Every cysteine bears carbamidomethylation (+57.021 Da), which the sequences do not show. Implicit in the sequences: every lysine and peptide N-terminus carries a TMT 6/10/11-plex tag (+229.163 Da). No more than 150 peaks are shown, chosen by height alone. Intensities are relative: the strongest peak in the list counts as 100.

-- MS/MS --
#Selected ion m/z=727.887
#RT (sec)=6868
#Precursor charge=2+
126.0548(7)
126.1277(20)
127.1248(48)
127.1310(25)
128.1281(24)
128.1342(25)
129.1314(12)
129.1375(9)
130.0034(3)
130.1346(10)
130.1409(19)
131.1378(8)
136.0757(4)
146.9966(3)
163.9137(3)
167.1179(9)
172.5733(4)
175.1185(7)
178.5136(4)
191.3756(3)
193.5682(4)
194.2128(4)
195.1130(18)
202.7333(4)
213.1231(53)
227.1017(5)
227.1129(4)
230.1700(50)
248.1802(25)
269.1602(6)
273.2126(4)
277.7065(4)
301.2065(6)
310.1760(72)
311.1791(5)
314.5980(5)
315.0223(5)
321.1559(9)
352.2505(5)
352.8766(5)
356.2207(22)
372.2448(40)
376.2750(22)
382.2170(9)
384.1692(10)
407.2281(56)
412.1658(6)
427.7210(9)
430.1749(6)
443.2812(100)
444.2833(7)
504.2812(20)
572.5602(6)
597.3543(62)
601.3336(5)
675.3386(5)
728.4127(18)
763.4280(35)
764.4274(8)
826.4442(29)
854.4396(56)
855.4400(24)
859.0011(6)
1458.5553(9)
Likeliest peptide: AAAPGPCPPPPPP, probability 99%
Modifications: only the fixed ones
Molecular formula: C64[13C]4H104N15[15N]O17S
Explained intensity: 73%
Cleavages seen: 9 of 12
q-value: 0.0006
Measured neutral mass: 1453.759 Da
Cleavage: one end was not made by the enzyme
Stretches of unproven order: P4-G5, P6-C7
Fragment annotation: reporter ion at 126.1277 | reporter ion at 127.1248 | reporter ion at 127.1310 | reporter ion at 128.1281 | reporter ion at 128.1342 | reporter ion at 129.1314 | reporter ion at 129.1375 | reporter ion at 130.1346 | reporter ion at 130.1409 | reporter ion at 131.1378 | y2-18 at 195.1130 | y2 at 213.1231 | intact tag at 230.1700 | a1 at 273.2126 | b1 at 301.2065 | y3 at 310.1760 | y3 M+1 at 311.1791 | b2 at 372.2448 | y4 at 407.2281 | internal-PGPC at 412.1658 | b3 at 443.2812 | b3 M+1 at 444.2833 | y5 at 504.2812 | b5 at 597.3543 | y6 at 601.3336 | a7 at 826.4442 | b7 at 854.4396 | b7 M+1 at 855.4400

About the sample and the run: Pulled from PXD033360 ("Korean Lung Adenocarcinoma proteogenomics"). Sample from Homo sapiens. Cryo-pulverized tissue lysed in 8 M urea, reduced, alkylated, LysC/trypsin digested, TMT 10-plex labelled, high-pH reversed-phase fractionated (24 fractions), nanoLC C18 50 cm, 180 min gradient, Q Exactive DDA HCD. The digest was prepared with trypsin. Acquired on Q Exactive with HCD.